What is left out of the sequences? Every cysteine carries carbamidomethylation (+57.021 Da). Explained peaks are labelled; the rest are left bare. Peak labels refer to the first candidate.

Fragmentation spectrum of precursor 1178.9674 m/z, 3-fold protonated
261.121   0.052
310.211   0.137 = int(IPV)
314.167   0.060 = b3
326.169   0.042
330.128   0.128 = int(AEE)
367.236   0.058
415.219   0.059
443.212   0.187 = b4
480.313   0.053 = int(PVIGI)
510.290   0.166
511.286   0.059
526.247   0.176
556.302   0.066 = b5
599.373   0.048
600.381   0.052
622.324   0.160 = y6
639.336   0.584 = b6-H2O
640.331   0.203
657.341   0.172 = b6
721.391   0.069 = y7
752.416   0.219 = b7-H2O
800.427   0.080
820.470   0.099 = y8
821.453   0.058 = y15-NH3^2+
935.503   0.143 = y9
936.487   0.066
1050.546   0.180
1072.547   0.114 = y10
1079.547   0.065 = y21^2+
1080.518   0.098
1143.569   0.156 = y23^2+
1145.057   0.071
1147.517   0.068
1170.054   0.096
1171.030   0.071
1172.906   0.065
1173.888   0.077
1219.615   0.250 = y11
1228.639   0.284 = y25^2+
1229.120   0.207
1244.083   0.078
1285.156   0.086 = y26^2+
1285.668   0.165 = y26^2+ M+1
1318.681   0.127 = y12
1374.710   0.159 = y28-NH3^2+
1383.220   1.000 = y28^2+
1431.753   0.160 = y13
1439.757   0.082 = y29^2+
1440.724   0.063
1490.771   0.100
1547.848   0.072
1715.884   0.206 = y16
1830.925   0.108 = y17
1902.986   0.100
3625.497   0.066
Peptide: IAEELTIPVIGIGAGAQADGQVLVFHDVVGYGVAR
Confidence: high
Mods: none
Theoretical neutral mass: 3533.8882 Da
Precursor error: -2.2 ppm
Explained intensity: 67%
Taxon: Bacillus atrophaeus
Residues whose order the peaks leave open: I1-E3, P8-V9, G11-I12, G13-A14, G15-A18, G20-V22, G30-R35

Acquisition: The sample analysed here came from Bacillus atrophaeus ATCC 9372. Sample conditions: strain: ATCC 9372; material: spores; extract: SDS-PAGE single band, trypsin digest. Proteins were proteolysed with trypsin. Spectra were acquired on Q Exactive HF.